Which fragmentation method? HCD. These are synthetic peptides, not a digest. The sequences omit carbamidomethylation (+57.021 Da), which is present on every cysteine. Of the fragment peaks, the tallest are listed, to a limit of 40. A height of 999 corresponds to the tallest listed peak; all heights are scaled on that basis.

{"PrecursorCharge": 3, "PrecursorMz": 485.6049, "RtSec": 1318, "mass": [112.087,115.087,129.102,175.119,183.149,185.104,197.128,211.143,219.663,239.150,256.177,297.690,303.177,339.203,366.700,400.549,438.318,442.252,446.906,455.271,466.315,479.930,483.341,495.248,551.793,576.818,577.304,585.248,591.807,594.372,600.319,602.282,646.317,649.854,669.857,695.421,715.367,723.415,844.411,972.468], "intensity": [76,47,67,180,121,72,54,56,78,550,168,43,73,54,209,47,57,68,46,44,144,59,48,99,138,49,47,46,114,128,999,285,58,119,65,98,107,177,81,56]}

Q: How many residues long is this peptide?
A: Residue count: 11.

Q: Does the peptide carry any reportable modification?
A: No modification to report.

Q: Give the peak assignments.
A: 600.319 [y9++], 239.150 [b2-NH3+], 602.282 [y4-NH3+], 366.700 [y5++], 175.119 [y1+], 723.415 [b6+], 256.177 [b2+], 466.315 [b4+], 551.793 [y8++], 594.372 [b5+], 183.149 [PL-CO internal], 591.807 [y9-NH3++], 715.367 [y5-NH3+], 495.248 [y7++], 695.421 [a6+], 844.411 [y6-NH3+], 112.087 [R-NH3 immonium], 303.177 [y2+], 442.252 [y3-NH3+], 669.857 [y10-NH3++], 479.930 [prec-NH3+++], 438.318 [a4+], 972.468 [y7-NH3+], 211.143 [PL internal], 339.203 [PLQ internal], 576.818 [b9++], 400.549 [y9+++], 297.690 [b5++]

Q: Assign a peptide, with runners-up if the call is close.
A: VRPLQELCRQR
Assignment confidence: firm